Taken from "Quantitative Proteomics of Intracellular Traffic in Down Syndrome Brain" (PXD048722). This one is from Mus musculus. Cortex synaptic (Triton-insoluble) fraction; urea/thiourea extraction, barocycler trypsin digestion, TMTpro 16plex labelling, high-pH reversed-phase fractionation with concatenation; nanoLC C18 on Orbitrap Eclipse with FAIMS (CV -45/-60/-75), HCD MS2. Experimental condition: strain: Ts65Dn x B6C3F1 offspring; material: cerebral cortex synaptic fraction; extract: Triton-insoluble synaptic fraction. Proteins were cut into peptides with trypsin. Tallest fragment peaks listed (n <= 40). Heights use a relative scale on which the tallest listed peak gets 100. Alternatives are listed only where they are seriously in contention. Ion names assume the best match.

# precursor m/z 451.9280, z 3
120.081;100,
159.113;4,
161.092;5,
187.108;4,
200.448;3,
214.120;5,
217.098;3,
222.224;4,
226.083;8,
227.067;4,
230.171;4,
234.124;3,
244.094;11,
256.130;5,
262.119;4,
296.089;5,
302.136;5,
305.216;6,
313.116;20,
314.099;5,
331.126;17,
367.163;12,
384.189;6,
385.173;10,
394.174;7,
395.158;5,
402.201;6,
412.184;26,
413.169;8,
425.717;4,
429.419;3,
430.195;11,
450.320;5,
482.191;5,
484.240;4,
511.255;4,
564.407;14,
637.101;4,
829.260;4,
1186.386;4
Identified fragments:
564.407 y2 +LK[TMTpro]
244.094 b2 +QD
331.126 b3 +S
430.195 b4 +V
226.083 b2-H2O
227.067 b2-NH3
313.116 b3-H2O
314.099 b3-NH3
412.184 b4-H2O
413.169 b4-NH3
511.255 b5-H2O
402.201 a4
159.113 int(SV-CO)
187.108 int(SV)
214.120 int(VN)
234.124 int(NF-CO)
262.119 int(NF)
302.136 int(DSV)
120.081 immonium F
305.216 cleaved tag
Best hit: QDSVVNFLK[TMTpro] (confidence 99%)
Mods: a TMTpro tag on K9
Chemical formula: C55[13C]7H101N13[15N]2O18
Precursor mass error: -0.2 ppm
Share of listed intensity explained: 72%
Backbone bonds with an ion: 4 of 8
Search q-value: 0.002
Protein match: Carnitine O-acetyltransferase (Crat, P47934)
Residues: 187-195
Taxon: Mus musculus
Neutral mass: 1352.762 Da
Residues whose order the peaks leave open: Q1-D2, V5-F7, L8-K9